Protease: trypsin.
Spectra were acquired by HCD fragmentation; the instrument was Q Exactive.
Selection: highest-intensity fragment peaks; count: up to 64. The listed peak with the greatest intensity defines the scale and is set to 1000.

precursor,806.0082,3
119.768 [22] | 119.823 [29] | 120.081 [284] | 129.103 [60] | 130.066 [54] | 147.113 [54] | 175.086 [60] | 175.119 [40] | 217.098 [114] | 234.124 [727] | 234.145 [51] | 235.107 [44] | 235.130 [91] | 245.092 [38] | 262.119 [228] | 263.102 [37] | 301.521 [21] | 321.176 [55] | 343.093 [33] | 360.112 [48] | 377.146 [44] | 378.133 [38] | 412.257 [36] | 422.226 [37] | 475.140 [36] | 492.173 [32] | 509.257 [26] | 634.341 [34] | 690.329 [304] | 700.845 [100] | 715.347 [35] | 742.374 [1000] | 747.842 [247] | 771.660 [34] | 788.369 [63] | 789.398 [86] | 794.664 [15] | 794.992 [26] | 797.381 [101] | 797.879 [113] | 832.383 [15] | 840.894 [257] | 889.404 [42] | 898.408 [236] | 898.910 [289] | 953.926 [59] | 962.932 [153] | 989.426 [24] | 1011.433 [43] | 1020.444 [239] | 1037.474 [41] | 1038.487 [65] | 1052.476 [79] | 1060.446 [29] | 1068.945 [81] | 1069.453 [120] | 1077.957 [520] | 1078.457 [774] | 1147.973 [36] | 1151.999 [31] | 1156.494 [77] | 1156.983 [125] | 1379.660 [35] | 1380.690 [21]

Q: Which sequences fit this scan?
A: NFDDEDSVDGNRPSSANSSTSSK
Reliability: 0.99

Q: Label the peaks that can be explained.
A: [(120.081, "F immonium"), (129.103, "y1-H2O"), (147.113, "y1"), (234.124, "a2"), (234.145, "y2"), (235.107, "internal FD-CO"), (245.092, "b2-NH3"), (262.119, "b2"), (263.102, "internal FD"), (321.176, "y3"), (377.146, "b3"), (378.133, "internal FDD"), (422.226, "y4"), (492.173, "b4"), (509.257, "y5"), (690.329, "y14(2+)"), (747.842, "y15(2+)"), (788.369, "y16-H2O(2+)"), (797.381, "y16(2+)"), (797.879, "y16(2+) M+1"), (832.383, "y17-NH3(2+)"), (840.894, "y17(2+)"), (889.404, "y18-H2O(2+)"), (898.408, "y18(2+)"), (898.910, "y18(2+) M+1"), (953.926, "y19-H2O(2+)"), (962.932, "y19(2+)"), (1011.433, "y20-H2O(2+)"), (1020.444, "y20(2+)"), (1068.945, "y21-H2O(2+)"), (1069.453, "y21-NH3(2+)"), (1077.957, "y21(2+)"), (1078.457, "y21(2+) M+1"), (1379.660, "y14")]

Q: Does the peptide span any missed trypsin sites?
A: No missed cleavages.

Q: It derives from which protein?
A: Cytoplasmic linker associated protein 1 (CLASP1, A0A8V0ZK56, Gallus gallus), residues 240 to 262.

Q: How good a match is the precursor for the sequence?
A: Computed m/z 806.0092, giving -1.3 ppm error.